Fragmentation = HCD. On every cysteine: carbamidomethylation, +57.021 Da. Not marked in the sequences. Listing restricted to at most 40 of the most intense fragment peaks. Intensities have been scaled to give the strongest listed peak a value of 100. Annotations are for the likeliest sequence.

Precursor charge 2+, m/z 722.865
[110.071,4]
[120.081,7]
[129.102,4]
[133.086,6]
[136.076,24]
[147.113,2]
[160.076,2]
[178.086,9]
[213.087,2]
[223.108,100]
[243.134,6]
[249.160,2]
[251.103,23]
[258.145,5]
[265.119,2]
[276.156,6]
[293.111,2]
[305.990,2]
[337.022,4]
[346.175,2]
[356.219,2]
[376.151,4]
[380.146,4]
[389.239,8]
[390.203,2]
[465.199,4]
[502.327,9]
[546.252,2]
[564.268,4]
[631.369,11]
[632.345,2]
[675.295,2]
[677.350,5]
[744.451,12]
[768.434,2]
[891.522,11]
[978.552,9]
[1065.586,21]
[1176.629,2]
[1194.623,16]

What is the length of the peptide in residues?
Number of residues: 12.

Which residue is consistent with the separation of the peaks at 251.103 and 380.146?
Measured gap 129.043 versus residue mass 129.043: a match to glutamate (E).

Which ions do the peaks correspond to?
y1 +K (147.113), y2 +E (276.156), y3 +L (389.239), y4 +L (502.327), y5 +E (631.369), y6 +L (744.451), y7 +F (891.522), y8 +S (978.552), y9 +S (1065.586), y10 +E (1194.623), b2 +SY (251.103), b3 +E (380.146), y1-H2O (129.102), y2-H2O (258.145), a2 (223.108), int(LE) (243.134), int(LEL) (356.219), int(FLE) (390.203), immonium F (120.081), immonium Y (136.076)

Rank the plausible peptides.
SYESSFLELLEK
Estimated confidence: 0.99
Competing matches: n/a

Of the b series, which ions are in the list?
b2 and b3.